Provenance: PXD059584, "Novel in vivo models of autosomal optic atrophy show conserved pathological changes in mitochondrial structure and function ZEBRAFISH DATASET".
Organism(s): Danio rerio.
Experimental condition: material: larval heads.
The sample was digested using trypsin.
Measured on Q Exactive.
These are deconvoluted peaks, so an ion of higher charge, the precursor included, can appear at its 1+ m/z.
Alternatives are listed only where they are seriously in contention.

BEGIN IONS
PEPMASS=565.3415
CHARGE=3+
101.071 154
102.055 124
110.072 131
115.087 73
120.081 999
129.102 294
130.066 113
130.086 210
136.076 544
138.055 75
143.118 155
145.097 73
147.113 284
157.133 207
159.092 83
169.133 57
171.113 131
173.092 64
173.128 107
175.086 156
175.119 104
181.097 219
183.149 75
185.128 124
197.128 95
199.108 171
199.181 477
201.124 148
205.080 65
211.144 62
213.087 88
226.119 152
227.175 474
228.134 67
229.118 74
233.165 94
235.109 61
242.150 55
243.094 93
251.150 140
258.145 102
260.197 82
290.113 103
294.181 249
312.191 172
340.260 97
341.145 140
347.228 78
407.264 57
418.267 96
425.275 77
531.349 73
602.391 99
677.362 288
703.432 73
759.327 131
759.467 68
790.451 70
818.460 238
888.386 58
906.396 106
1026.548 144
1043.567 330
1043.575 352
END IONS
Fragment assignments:
- y1, 147.113
- y2, 260.197
- y3, 347.228
- y4, 418.267
- y5, 531.349
- y6, 602.391
- y7, 703.432
- y8, 818.460
- y10, 1043.575
- b2, 227.175
- b3, 340.260
- y1-H2O, 129.102
- y1-NH3, 130.086
- y4-NH3^2, 201.124
- y10-NH3, 1026.548
- a2, 199.181
- int(LPT-H2O), 294.181
- int(LPT), 312.191
- int(PQD), 341.145
- int(LLPT), 425.275
- immonium Q, 101.071
Top hit: LLLPTLPQDTALASLK
Assignment confidence: very strong, 99%
Modified residues: none; Formula: C78H136N18O23; Calculated mass: 1693.0026 Da; Precursor mass error: +0.1 ppm; Intensity explained: 40%; Protein's organism: Danio rerio; Precursor neutral mass: 1693.003 Da; Stretches of unproven order: P4-L6, P7-Q8